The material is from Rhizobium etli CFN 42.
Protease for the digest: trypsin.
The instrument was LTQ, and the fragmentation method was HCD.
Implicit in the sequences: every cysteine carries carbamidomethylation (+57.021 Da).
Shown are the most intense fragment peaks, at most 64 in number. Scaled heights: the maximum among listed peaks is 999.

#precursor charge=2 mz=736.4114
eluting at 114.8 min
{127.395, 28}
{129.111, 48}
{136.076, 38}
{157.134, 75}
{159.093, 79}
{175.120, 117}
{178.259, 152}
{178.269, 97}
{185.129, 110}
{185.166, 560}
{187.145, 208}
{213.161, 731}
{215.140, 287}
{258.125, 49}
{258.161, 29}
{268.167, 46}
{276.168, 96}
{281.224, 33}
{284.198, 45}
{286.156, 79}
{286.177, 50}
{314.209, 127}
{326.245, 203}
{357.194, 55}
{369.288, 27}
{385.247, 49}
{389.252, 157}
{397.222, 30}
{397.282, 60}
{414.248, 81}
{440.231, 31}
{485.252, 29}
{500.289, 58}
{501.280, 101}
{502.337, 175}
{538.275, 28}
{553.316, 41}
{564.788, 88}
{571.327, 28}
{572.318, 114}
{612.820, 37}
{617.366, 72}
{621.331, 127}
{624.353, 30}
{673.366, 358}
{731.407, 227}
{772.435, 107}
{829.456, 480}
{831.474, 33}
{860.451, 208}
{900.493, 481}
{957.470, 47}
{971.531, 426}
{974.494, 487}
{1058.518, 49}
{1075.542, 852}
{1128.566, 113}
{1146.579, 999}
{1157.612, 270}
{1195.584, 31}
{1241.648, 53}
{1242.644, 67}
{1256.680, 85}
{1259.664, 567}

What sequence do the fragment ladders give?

In neutral form, the 2+ precursor at m/z 736.4114 has a mass of 1470.808 Da.

Reading from the C-terminal end, the y series starts at water plus a proton (19.018):
y1 175.120: +156.102 = R
y2 276.168: +101.048 = T
y3 389.252: +113.084 = L/I
y4 502.337: +113.085 = L/I
y5 617.366: +115.029 = D
y6 731.407: +114.041 = N
y7 860.451: +129.044 = E
y8 974.494: +114.043 = N
y9 1075.542: +101.048 = T
y10 1146.579: +71.037 = A
y11 1259.664: +113.085 = L/I
End of the y ladder to MH+: 212.15 = a gap consistent with L/I + V

b ladder (N-terminus first), start = proton (1.007):
b2 213.161: +212.154 = a gap consistent with L/I + V
b3 326.245: +113.084 = L/I
b4 397.282: +71.037 = A

Combined: <gap 212.154>LATNENDLLTR. These steps give only the mass of each gap. L = Leu or Ile.

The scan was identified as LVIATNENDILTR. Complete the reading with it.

The gap of 212.154 is LV, calculated 212.152.
Its calculated mass is 1470.804 Da, and the precursor gives 1470.808.

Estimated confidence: confident
Identified fragments: {"internal IA-CO": 157.134, "y1": 175.120, "internal IA": 185.129, "a2": 185.166, "b2": 213.161, "internal IAT-H2O": 268.167, "y2": 276.168, "internal VIA": 284.198, "internal IAT": 286.177, "b3": 326.245, "a4": 369.288, "internal VIAT": 385.247, "y3": 389.252, "b4": 397.282, "y4": 502.337, "y9^2": 538.275, "y10-H2O^2": 564.788, "y5": 617.366, "y11-H2O^2": 621.331, "y6": 731.407, "y7": 860.451, "y8-NH3": 957.470, "y8": 974.494, "y9-NH3": 1058.518, "y9": 1075.542, "y10-H2O": 1128.566, "y10": 1146.579, "y11-H2O": 1241.648, "y11-NH3": 1242.644, "y11": 1259.664}
Probably co-isolated: TIVWAAGVTASPAAR, charge 2, m/z 735.91; its peaks: b2 215.140, b3 314.209, y4 414.248, b4 500.289, y5 501.280, b5 571.327, y6 572.318, y7 673.366, y8 772.435, y9 829.456, y10 900.493, y11 971.531, y12 1157.612, y13 1256.680